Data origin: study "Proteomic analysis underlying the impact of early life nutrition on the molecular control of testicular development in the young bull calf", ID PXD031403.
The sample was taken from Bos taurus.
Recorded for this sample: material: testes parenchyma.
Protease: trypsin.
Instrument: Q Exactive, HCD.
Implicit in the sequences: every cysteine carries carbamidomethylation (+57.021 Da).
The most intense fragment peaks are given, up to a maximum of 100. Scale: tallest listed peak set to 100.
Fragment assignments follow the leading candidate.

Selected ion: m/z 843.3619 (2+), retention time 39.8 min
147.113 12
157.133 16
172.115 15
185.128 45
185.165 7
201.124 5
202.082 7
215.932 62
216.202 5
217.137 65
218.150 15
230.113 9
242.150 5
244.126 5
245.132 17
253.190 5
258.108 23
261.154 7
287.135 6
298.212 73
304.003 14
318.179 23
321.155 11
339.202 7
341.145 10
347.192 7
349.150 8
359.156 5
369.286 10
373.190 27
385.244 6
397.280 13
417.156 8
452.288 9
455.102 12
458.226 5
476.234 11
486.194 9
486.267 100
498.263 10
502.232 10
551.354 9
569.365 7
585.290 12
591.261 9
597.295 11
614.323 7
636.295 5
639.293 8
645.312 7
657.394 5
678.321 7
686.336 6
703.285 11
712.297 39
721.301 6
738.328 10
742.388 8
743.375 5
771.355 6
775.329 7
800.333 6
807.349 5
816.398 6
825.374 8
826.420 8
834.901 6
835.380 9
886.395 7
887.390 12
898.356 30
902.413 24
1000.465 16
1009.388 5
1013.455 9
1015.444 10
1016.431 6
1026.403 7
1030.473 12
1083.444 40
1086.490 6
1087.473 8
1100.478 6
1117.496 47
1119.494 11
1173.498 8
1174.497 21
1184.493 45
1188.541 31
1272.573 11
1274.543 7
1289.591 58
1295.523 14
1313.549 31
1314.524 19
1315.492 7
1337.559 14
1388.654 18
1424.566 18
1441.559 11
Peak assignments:
147.11,y1
201.12,y2-NH3
217.14,a2
218.15,y2
245.13,b2
287.14,int TGQ
341.15,int QET-H2O
347.19,y3
359.16,int QET
373.19,b3
458.23,y4-H2O
476.23,y4
502.23,b4
591.26,y5
712.30,y12-H2O^2
721.30,y12^2
738.33,y6
898.36,y7
1009.39,y8-NH3
1026.40,y8
1083.44,y9
1184.49,y10
1295.52,y11-H2O
1313.55,y11
1424.57,y12-NH3
First choice: MIQETGQCFDEEAK (secure)
Calculated mass: 1684.7073 Da | Precursor mass error: +1.2 ppm | Share of listed intensity explained: 29% | Taxon: Bos taurus | Precursor neutral mass: 1684.709 Da | Termini: one end was not made by the enzyme | Stretches of unproven order: M1-I2